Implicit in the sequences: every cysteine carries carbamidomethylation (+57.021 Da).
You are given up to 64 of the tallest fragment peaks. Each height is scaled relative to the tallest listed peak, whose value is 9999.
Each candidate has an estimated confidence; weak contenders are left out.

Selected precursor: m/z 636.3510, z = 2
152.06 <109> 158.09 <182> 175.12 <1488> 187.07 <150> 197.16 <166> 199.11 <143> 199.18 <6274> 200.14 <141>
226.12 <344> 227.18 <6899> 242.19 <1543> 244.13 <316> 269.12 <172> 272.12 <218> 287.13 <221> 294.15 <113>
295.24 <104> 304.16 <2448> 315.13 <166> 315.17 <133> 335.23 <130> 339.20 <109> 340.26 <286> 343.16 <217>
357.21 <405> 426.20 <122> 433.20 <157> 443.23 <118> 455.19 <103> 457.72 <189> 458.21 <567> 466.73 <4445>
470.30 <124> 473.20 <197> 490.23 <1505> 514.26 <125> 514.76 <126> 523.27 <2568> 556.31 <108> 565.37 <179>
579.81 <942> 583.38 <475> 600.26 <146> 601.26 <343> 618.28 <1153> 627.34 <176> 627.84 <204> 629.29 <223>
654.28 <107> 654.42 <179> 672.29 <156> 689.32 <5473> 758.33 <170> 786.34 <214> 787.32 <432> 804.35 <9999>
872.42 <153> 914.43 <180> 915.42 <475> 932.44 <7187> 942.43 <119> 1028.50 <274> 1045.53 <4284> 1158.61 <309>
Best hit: LLIKDAQGEER
Assignment confidence: 99%
Modifications: none
Calculated mass: 1270.6881 Da
Bond coverage: 10 of 10
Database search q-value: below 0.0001
Measured neutral mass: 1270.687 Da
Residues the ladder does not order: none
Peak labels: 158.09 y1-NH3; 175.12 y1; 187.07 internal-DA; 199.18 a2; 227.18 b2; 242.19 internal-IK; 244.13 internal-KD; 287.13 y2-NH3; 304.16 y2; 315.13 internal-DAQ; 315.17 internal-KDA; 340.26 b3; 357.21 internal-IKD; 433.20 y3; 457.72 y8-H2O²⁺; 458.21 y8-NH3²⁺; 466.73 y8²⁺; 470.30 internal-LIKD; 473.20 y4-NH3; 490.23 y4; 514.26 y9-H2O²⁺; 514.76 y9-NH3²⁺; 523.27 y9²⁺; 565.37 b5-H2O; 579.81 y10²⁺; 583.38 b5; 601.26 y5-NH3; 618.28 y5; 627.34 precursor-H2O²⁺; 627.84 precursor-H2O²⁺ iso1; 654.42 b6; 672.29 y6-NH3; 689.32 y6; 786.34 y7-H2O; 787.32 y7-NH3; 804.35 y7; 914.43 y8-H2O; 915.42 y8-NH3; 932.44 y8; 1028.50 y9-NH3; 1045.53 y9; 1158.61 y10

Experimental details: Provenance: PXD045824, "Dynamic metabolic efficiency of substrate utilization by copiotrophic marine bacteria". Species listed for the study: Alteromonas macleodii and Ruegeria pomeroyi DSS-3. Proteins were digested with trypsin. The spectra were recorded on Orbitrap Fusion.